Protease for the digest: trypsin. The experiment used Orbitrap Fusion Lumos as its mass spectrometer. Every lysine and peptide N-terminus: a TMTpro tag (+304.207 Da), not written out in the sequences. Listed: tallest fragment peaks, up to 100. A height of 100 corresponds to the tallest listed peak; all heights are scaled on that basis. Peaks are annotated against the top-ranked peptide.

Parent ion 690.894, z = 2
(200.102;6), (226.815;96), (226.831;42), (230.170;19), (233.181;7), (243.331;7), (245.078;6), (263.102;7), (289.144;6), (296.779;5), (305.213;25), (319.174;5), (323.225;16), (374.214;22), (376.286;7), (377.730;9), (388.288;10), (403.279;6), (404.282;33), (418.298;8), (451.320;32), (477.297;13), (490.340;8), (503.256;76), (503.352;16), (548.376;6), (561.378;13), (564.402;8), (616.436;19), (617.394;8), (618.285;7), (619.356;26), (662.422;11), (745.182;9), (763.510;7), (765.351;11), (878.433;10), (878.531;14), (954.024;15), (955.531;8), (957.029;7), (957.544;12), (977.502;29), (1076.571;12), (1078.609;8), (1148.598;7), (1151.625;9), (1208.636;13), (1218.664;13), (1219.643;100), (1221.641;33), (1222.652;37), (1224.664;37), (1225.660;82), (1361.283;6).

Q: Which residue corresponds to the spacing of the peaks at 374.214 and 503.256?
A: That is a gap of 129.042, so it matches glutamate (E) (residue mass 129.043).

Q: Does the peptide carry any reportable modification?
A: No, none.

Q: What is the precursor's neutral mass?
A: 1379.773 Da, calculated as (m/z − 1.00728) × 2.

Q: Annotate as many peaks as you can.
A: 374.214 is y3 | 503.256 is y4 | 618.285 is y5 | 765.351 is y6 | 878.433 is y7 | 977.502 is y8 | 404.282 is b1 | 503.352 is b2 | 616.436 is b3 | 763.510 is b4 | 878.531 is b5 | 1078.609 is b7 | 376.286 is a1 | 305.213 is tag ion

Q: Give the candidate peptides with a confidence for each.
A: VVIFDEAQR, confident, 99%

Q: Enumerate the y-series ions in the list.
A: y3, y4, y5, y6, y7 and y8.